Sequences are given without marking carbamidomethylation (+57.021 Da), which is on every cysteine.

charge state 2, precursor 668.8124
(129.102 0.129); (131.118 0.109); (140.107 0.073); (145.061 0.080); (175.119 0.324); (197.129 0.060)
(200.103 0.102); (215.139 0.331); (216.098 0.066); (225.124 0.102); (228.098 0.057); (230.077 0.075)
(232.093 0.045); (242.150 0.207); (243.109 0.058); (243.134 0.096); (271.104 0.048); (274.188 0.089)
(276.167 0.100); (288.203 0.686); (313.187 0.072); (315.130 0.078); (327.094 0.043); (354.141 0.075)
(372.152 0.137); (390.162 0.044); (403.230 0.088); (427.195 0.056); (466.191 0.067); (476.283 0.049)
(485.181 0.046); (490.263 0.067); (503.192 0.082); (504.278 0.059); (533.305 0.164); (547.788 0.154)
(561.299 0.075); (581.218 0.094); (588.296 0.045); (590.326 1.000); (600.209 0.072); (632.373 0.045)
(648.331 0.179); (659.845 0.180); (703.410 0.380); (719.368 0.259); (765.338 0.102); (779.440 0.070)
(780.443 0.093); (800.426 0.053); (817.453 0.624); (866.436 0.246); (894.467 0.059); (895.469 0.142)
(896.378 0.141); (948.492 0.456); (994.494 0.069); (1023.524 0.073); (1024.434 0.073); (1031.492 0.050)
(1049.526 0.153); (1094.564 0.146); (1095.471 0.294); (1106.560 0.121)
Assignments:
175.12,y1
1095.47,y8
242.15,b2
896.38,y6
225.12,b2-NH3
765.34,y5
581.22,y4
1024.43,y7
313.19,b3
466.19,y3
Ranking: {"LQAQMK[Propionyl]DCMR": 0.90}
PTMs: propionylation on K6 | Theoretical neutral mass: 1335.6097 Da | Precursor error: +0.4 ppm | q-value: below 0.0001 | Protein: Myosin-9 (MYH9, P35579) | Residues: 1643-1652 | Observed mass: 1335.610 Da

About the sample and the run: The study covers Escherichia coli and Homo sapiens. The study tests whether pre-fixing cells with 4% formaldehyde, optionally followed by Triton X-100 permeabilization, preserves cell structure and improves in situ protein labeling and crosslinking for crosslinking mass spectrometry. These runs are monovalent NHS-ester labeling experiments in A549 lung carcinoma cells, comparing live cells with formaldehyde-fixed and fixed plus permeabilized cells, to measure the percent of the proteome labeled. Sample details: strain: A549; material: cells; treatment: no fixation; dose: 1 mM labeling reagent; time: 30 min labeling; medium: Ham's F-12K with 10% FBS. For digestion, trypsin was used. Peptides were fragmented with HCD and the spectra were recorded on Orbitrap Eclipse.